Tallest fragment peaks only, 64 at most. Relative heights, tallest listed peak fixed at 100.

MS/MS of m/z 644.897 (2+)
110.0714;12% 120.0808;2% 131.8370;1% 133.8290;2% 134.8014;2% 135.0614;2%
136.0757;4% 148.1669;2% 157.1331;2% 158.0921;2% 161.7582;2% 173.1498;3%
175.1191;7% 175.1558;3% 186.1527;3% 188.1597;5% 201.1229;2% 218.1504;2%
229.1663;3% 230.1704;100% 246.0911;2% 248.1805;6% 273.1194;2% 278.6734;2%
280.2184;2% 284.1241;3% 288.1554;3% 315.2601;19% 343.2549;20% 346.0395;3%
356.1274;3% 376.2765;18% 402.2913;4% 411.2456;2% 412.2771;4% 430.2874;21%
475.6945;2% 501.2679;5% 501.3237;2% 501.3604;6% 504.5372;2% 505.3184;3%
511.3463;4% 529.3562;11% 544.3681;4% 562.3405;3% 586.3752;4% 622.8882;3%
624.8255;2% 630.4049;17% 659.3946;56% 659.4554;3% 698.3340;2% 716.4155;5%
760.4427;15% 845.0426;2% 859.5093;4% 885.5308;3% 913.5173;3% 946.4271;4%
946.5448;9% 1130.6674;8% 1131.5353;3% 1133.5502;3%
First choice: [+229.1629]-ISVTPGEK[+229.1629]
Conf.: probable
Modifications: a TMT 6/10/11-plex tag on the N-terminus and a TMT 6/10/11-plex tag on K8
Elemental formula: C52[13C]8H103N11[15N]2O17
Monoisotopic mass: 1287.7804 Da
Matched intensity: 71%
Cleavages seen: 7 of 7
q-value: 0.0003
Order not shown by the fragments: none
Marked peaks:
230.1704: tag ion
659.3946: y4
430.2874: b2
343.2549: b1
315.2601: a1
376.2765: y1
630.4049: b4
760.4427: y5
529.3562: b3
946.5448: y7
501.3604: a3
859.5093: y6
412.2771: b2-H2O
511.3463: b3-H2O
402.2913: a2
505.3184: y2
562.3405: y3
284.1241: PGE internal
913.5173: b7
288.1554: SVT internal
885.5308: a7
201.1229: VT internal

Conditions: Source organism: Homo sapiens. Sample conditions: material: secretome (cell culture supernatant). Peptides were generated by digestion with trypsin. Note that the instrument was Q Exactive.